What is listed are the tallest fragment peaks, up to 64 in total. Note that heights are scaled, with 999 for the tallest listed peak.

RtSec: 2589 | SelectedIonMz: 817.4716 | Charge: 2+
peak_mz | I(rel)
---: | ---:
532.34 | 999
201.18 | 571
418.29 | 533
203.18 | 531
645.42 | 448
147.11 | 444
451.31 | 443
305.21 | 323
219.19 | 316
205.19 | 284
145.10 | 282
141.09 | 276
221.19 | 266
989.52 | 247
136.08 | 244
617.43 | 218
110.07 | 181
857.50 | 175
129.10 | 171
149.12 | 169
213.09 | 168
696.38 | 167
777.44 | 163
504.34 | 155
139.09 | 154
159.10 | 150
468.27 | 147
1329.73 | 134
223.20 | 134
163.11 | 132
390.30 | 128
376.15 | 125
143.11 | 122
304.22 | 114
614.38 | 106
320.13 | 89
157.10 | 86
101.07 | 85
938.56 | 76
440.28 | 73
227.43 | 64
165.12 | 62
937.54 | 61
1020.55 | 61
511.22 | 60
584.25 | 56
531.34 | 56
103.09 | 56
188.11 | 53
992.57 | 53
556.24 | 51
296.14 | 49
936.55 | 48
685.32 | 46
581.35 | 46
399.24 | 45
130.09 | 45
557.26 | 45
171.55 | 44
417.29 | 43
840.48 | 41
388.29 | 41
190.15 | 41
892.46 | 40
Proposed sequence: [+304.2054]-LNLPDYYK[+304.2054]
Estimated confidence: 99%
Modifications: an iTRAQ 8-plex tag on the N-terminus and an iTRAQ 8-plex tag on K8
Elemental formula: C63[13C]14H120N16[15N]2O20
Explained intensity: 40%
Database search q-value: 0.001
Precursor neutral mass: 1632.929 Da
Order taken from the database: none
Fragment ions:
451.31,y1
614.38,y2
777.44,y3
892.46,y4
989.52,y5
418.29,b1
532.34,b2
645.42,b3
857.50,b5
1020.55,b6
840.48,b5-NH3
390.30,a1
504.34,a2
617.43,a3
992.57,a6
136.08,Imm-Y
305.21,intact tag

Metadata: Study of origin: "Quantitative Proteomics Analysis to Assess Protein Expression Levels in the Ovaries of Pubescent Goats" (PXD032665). Sample species: Capra hircus. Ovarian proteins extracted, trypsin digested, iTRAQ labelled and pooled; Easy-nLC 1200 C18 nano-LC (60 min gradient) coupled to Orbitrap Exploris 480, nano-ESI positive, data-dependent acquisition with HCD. Enzyme used for proteolysis: trypsin.